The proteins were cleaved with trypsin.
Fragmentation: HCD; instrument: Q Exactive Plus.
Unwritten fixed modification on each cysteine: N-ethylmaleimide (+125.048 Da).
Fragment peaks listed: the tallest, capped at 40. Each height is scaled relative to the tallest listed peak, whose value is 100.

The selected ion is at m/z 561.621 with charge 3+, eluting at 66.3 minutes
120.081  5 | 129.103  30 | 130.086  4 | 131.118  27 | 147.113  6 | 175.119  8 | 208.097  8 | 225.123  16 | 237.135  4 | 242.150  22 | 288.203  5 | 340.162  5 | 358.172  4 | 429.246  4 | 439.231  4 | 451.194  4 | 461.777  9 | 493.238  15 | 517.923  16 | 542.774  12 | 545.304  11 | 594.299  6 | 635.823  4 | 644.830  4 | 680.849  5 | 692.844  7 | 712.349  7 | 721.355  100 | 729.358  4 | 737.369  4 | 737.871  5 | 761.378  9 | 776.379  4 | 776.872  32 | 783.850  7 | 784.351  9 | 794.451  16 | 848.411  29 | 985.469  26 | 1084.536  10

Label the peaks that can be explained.
175.119 y1 +R | 545.304 y4 +EIQ | 761.378 y6 +TD | 848.411 y7 +S | 985.469 y8 +H | 493.238 y8++ | 1084.536 y9 +V | 542.774 y9++ | 635.823 y11++ +SV | 692.844 y13++ +GG | 721.355 y14++ +G | 242.150 b2 +LQ | 712.349 y14-H2O++ | 776.379 y15-H2O++ | 776.872 y15-NH3++ | 225.123 b2-NH3 | 237.135 VH internal

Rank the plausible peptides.
LQGGGSVVHSTDEIQR
Match probability: 0.99
Runners-up: none

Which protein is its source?
Frazzled (fra, Q94538), residues 1477 to 1492; it is shared, with other genes numbering 1.

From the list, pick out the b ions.
b2.